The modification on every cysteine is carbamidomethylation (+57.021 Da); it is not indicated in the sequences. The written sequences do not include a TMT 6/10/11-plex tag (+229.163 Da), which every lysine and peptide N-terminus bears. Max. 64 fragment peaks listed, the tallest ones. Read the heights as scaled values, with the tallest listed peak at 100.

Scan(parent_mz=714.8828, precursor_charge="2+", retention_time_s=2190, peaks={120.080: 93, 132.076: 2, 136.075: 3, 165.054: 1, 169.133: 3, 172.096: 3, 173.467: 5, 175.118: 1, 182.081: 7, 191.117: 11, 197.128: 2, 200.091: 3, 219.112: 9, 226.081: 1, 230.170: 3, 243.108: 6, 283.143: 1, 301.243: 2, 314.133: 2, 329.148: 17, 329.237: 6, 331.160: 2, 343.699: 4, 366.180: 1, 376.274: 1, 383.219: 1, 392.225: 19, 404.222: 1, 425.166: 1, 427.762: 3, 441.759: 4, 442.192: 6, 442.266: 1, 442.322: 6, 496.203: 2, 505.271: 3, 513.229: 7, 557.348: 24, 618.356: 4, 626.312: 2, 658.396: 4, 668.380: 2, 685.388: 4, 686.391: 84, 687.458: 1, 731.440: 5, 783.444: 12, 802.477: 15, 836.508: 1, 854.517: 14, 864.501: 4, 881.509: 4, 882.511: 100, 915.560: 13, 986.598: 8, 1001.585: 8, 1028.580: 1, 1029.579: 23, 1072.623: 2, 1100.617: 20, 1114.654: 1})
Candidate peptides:
1) VIDEPVFAFY, 99%
Mods: only the fixed ones; Calculated mass: 1427.7540 Da; Mass error: -2.0 ppm; Bond coverage: 9 of 9; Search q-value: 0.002; Protein match: Aspartic-type endopeptidase-like protein (CTHT_0016370, G0S288); Protein positions: 217-226; Organism: Chaetomium thermophilum; Observed mass: 1427.751 Da
Peak annotations:
| m/z | ion |
|---|---|
| 120.080 | immonium F |
| 136.075 | immonium Y |
| 169.133 | int(PV-CO) |
| 182.081 | y1 |
| 191.117 | int(FA-CO) |
| 197.128 | int(PV) |
| 219.112 | int(FA) |
| 230.170 | intact tag |
| 301.243 | a1 |
| 329.148 | y2 |
| 329.237 | b1 |
| 366.180 | int(FAF) |
| 442.322 | b2 |
| 557.348 | b3 |
| 658.396 | a4 |
| 668.380 | b4-H2O |
| 686.391 | b4 |
| 783.444 | b5 |
| 854.517 | a6 |
| 864.501 | b6-H2O |
| 882.511 | b6 |
| 1001.585 | a7 |
| 1029.579 | b7 |
| 1072.623 | a8 |
| 1100.617 | b8 |

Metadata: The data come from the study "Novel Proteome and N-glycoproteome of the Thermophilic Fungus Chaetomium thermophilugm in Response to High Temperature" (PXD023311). The sample was obtained from Thermochaetoides thermophila. Conditions of this sample: strain: CGMCC 3.17990; material: mycelium; medium: CCM medium; time: 3 days growth; temperature: 30, 50 and 55 °C mixed in one TMT set; fraction: 16. Digestion: trypsin. Acquisition: HCD on Q Exactive Plus.